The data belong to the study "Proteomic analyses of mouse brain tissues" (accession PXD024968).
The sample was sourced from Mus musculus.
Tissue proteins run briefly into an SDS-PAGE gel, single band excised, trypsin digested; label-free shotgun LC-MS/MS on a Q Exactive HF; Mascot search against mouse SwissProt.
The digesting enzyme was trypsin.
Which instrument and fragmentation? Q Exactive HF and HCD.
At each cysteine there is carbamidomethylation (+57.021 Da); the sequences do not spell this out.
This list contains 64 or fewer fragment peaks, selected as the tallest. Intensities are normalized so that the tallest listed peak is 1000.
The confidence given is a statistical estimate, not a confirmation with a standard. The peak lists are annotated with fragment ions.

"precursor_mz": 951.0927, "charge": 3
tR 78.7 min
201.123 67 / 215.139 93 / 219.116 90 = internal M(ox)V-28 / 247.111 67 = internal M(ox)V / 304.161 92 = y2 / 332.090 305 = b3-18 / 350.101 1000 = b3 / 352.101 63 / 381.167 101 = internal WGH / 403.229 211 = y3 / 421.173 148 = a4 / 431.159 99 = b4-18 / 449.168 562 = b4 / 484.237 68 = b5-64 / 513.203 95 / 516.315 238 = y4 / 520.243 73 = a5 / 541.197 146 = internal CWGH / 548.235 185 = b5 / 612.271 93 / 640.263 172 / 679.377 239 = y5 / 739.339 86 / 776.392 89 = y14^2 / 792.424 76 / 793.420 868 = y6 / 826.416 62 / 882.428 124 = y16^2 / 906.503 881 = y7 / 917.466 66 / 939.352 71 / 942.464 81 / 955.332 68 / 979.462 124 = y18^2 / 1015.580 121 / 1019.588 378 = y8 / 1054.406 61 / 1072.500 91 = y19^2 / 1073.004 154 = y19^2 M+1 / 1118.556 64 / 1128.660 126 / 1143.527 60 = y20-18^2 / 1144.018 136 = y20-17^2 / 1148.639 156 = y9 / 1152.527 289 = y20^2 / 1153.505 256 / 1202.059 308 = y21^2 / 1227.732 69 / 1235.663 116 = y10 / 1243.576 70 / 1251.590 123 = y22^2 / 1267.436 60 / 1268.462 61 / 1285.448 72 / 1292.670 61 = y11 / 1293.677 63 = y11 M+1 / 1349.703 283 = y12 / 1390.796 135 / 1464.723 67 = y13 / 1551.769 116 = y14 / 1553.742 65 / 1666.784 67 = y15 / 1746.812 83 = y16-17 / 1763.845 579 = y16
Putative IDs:
* DSM(ox)VVCWGHPDSDGGSEIINYIVER	confident
Mods: oxidation on M3
Chemical formula: C121H183N33O43S2
Error: -0.9 ppm
Bond coverage: 20 of 24
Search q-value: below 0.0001
From protein: Titin (Ttn, A2ASS6)
Residues: 23458-23482
Species: Mus musculus
Measured neutral mass: 2850.256 Da